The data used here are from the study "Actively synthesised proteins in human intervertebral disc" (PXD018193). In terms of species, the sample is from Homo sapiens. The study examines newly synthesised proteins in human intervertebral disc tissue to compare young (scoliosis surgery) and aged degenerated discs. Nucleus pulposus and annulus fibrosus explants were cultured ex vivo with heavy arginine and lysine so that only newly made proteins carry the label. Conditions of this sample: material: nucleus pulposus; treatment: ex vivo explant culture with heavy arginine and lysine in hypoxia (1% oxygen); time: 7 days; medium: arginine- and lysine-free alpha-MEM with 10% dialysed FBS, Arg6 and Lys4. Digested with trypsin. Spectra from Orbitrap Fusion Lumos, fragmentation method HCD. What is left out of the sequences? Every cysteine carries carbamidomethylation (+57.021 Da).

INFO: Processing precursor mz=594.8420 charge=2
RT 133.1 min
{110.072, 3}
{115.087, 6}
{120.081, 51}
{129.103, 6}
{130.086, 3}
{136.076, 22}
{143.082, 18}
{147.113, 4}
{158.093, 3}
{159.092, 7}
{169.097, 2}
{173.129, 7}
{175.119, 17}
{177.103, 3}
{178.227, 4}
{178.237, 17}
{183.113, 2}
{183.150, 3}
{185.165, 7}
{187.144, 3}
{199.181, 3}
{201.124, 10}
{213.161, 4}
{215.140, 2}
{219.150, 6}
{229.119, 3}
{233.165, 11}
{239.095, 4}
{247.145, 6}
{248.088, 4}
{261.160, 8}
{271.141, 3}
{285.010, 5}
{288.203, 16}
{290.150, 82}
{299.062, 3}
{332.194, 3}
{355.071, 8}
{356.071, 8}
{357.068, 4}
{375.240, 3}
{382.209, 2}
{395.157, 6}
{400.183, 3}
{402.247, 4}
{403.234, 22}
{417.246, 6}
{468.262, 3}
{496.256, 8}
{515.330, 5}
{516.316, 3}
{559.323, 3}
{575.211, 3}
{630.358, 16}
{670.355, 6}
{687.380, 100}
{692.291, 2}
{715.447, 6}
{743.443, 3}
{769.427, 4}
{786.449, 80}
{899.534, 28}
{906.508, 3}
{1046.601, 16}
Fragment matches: y1 +R = 175.119 | y2 +I = 288.203 | y3 +E = 417.246 | y4 +V = 516.316 | y5 +N = 630.358 | y6 +G = 687.380 | y7 +V = 786.449 | y8 +L = 899.534 | y9 +F = 1046.601 | b1 +(carb)-V = 143.082 | b2 +F = 290.150 | b3 +L = 403.234 | b5 +VG = 559.323 | y1-NH3 = 158.093 | y6-NH3 = 670.355 | y7-NH3 = 769.427 | a1 = 115.087 | a3 = 375.240 | int. LV-CO = 185.165 | int. VE-CO = 201.124 | int. LV = 213.161 | int. VE = 229.119 | int. FL-CO = 233.165 | int. FL = 261.160 | int. VGN = 271.141 | int. GNVE = 400.183 | immonium F = 120.081
ID: (carb)-VFLVGNVEIR
Estimated confidence: 90%
Modified residues: carbamylation on the N-terminus
Theoretical neutral mass: 1187.6663 Da
Mass error: +2.7 ppm
Intensity explained: 74%
Backbone bonds with an ion: 9 of 9
Species: Homo sapiens
Observed mass: 1187.669 Da
Residues whose order the peaks leave open: none